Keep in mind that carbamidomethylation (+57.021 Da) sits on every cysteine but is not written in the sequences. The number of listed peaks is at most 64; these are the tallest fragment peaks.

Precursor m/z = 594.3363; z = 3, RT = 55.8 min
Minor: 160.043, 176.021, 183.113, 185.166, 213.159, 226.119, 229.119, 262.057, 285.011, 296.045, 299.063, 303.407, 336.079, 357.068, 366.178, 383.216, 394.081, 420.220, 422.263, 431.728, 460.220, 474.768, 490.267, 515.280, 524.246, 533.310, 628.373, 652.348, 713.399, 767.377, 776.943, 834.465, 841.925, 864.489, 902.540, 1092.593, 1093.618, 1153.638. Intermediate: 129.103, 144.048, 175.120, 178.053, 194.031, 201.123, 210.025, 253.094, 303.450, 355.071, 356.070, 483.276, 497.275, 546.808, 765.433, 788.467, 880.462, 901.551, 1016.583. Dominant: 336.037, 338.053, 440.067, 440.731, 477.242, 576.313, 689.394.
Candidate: LDKSAIHDIVLVGGSTR - high
PTMs: none; Molecular formula: C77H133N23O25; Mass error: +1.6 ppm; Intensity explained: 45%; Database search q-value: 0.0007; Neutral mass: 1779.987 Da
Peak labels: y1 175.12, y4 420.22, y5 477.24, y6 576.31, y7 689.39, y8 788.47, y9 901.55, y10 1016.58, y11 1153.64, y15++ 776.94, y16++ 834.47, b2 229.12, b5 515.28, b6 628.37, b7 765.43, b7++ 383.22, b8 880.46, b8++ 440.73, b9++ 497.28, b10 1092.59, b10++ 546.81, y5-NH3 460.22, b8-H2O++ 431.73, a2 201.12, internal IV-CO 185.17, internal IV 213.16, internal HD 253.09, internal IHD 366.18

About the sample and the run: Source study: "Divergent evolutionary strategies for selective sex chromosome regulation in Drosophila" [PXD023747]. The sample material stems from Drosophila virilis. The study asks how the dosage compensation complex selects X-chromosome binding sites in Drosophila virilis compared with D. melanogaster. FLAG-tagged virilis MSL2 was affinity-purified and its interacting proteins identified by label-free mass spectrometry against FLAG-only control pull-downs, with 4 biological replicates each. Proteolysis: trypsin. Which instrument and fragmentation? Q Exactive HF and HCD.